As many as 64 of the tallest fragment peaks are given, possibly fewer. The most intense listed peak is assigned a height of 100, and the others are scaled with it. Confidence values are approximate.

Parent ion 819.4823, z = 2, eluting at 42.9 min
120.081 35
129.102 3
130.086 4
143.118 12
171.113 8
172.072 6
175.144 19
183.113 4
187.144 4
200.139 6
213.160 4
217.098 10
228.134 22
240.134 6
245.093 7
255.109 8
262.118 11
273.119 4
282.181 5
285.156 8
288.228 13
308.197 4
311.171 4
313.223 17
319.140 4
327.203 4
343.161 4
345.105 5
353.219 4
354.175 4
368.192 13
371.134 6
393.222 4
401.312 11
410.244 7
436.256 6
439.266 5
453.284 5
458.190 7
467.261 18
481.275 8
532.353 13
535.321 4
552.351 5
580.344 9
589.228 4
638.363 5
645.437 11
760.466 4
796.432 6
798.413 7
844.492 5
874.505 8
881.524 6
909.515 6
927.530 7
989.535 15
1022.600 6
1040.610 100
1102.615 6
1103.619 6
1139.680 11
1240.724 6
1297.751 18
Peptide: IGGIGTVPVGRVETGII (strong)
Modified residues: none
Chemical formula: C73H128N20O22
Theoretical neutral mass: 1636.9512 Da
Matched intensity: 38%
Backbone bonds with an ion: 7 of 16
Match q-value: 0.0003
Measured neutral mass: 1636.950 Da
Termini: one end was not made by the enzyme
Labelled peaks: 143.12 a2, 171.11 b2, 200.14 a3, 228.13 b3, 285.16 internal-GGIG, 353.22 internal-VPVG, 481.28 b6-H2O, 580.34 b7-H2O, 638.36 internal-PVGRVE, 844.49 y8, 1022.60 y10-H2O, 1040.61 y10, 1139.68 y11, 1240.72 y12, 1297.75 y13

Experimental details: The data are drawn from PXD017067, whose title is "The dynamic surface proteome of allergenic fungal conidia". Recorded for this sample: organism: Alternaria alternata; material: resting conidia. Proteins were subjected to digestion with trypsin. MS used: Q Exactive.